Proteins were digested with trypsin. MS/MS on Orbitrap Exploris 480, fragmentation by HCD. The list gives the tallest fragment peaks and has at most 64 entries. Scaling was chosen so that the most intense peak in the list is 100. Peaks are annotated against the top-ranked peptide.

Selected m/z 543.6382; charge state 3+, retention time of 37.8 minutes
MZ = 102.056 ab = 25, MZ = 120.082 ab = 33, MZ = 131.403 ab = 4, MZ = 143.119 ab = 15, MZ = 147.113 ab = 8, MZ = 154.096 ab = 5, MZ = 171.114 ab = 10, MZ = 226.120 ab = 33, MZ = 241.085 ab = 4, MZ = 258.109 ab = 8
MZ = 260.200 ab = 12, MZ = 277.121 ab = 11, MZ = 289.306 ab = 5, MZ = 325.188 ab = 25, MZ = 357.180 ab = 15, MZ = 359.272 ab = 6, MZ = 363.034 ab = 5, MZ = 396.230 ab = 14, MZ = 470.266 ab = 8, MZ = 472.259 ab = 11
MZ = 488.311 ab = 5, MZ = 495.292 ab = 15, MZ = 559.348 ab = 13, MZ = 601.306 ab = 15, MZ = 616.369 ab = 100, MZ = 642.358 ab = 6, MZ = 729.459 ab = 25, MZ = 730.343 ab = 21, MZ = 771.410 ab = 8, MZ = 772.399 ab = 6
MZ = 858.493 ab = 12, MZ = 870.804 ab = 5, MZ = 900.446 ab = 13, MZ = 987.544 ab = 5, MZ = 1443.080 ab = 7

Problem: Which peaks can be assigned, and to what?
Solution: y1 +K 147.113 | y2 +I 260.200 | y3 +V 359.272 | y4 +E 488.311 | y5 +A 559.348 | y6 +G 616.369 | y7 +L 729.459 | y8 +E 858.493 | y9 +E 987.544 | b2 +VA 171.114 | b4 +PQ 396.230 | b5 +V 495.292 | b6 +F 642.358 | b7 +E 771.410 | b8 +E 900.446 | a2 143.119 | internal-PQ 226.120 | internal-GAE 258.109 | internal-FE 277.121 | internal-PQV 325.188 | internal-GAEV 357.180 | internal-PQVF 472.259 | internal-PQVFE 601.306 | internal-PQVFEE 730.343 | immonium E 102.056 | immonium F 120.082

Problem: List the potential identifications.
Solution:
  VAPQVFEELGAEVIK 99%

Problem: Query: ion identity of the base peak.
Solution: What appears at m/z 616.369 is y6, namely the last 6 residues (GAEVIK), charge 1+.

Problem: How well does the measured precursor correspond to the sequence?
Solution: The deviation from the calculated m/z of 543.6347 is +6.5 ppm.

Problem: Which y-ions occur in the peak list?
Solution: y1, y2, y3, y4, y5, y6, y7, y8 and y9.

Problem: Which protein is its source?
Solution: Phosphoglucosamine mutase (glmM, A0A4P6HRG0, Solidesulfovibrio carbinolicus), residues 192 to 206.